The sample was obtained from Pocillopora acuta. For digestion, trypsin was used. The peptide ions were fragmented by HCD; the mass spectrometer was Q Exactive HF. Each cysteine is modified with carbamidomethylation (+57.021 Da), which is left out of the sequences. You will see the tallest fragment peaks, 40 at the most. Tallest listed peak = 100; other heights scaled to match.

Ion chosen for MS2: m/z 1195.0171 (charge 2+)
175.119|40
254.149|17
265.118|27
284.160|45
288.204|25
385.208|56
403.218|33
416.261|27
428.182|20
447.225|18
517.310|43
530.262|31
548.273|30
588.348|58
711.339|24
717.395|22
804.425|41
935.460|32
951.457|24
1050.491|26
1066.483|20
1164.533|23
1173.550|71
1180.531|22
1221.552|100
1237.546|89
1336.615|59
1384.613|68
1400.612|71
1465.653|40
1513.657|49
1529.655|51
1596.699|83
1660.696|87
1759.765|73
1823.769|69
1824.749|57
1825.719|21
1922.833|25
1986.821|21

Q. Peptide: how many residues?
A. 20 amino acid residues.

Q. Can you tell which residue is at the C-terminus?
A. Arginine, written R.

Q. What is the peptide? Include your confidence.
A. TSLTYYMEYGNDM(ox)SEATQLR [85%]; TSLTYYM(ox)EYGNDMSEATQLR [10%]
These differ only in where the modification sits.

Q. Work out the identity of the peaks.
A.
y1+ 175.119
TY internal 265.118
b3-H2O+ 284.160
y2+ 288.204
b4-H2O+ 385.208
b4+ 403.218
y3+ 416.261
TYY internal 428.182
y4+ 517.310
b5-H2O+ 548.273
y5+ 588.348
b6-H2O+ 711.339
y6+ 717.395
y7+ 804.425
y8+ 951.457
y9+ 1066.483
y11-CH4SO+ 1173.550
y10+ 1180.531
y11+ 1237.546
y12-CH4SO+ 1336.615
y12+ 1400.612
y13-CH4SO+ 1465.653
y13+ 1529.655
y14-CH4SO+ 1596.699
y14+ 1660.696
y15-CH4SO+ 1759.765
y15+ 1823.769
y16-CH4SO+ 1922.833
y16+ 1986.821

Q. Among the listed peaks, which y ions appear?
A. y1, y2, y3, y4, y5, y6, y7, y8, y9, y10, y11, y12, y13, y14, y15 and y16.